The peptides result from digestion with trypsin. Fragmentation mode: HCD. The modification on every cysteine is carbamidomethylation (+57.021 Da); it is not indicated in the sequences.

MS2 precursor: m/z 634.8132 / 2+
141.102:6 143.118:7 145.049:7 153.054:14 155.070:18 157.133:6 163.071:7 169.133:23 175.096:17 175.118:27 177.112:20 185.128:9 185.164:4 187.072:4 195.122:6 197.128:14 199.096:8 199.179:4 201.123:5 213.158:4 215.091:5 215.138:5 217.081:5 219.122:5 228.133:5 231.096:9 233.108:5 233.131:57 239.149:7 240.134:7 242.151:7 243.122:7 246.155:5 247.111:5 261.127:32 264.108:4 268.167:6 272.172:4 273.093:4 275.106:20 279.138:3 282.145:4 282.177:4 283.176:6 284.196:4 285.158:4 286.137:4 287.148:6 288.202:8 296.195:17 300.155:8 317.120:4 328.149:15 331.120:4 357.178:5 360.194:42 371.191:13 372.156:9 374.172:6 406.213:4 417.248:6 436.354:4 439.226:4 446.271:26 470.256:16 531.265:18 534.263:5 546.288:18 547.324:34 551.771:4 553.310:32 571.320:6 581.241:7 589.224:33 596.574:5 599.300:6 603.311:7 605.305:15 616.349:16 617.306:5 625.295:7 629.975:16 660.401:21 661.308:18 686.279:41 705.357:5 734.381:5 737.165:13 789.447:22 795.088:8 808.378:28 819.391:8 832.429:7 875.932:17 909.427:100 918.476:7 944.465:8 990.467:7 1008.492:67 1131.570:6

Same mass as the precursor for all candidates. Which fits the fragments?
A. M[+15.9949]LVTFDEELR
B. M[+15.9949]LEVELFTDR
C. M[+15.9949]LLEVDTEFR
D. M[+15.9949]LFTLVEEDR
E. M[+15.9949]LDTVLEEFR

Choice A (M[+15.9949]LVTFDEELR). In terms of matched b and y ions, the counts are 10 for A, 3 for B, 3 for C, 3 for D and 3 for E.

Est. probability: 0.99
Interpreted peaks:
909.427,y7
1008.492,y8
233.131,a2
360.194,b3
261.127,b2
808.378,y6
175.118,y1
546.288,y4
661.308,y5
296.195,b3-CH4SO
197.128,b2-CH4SO
288.202,y2
417.248,y3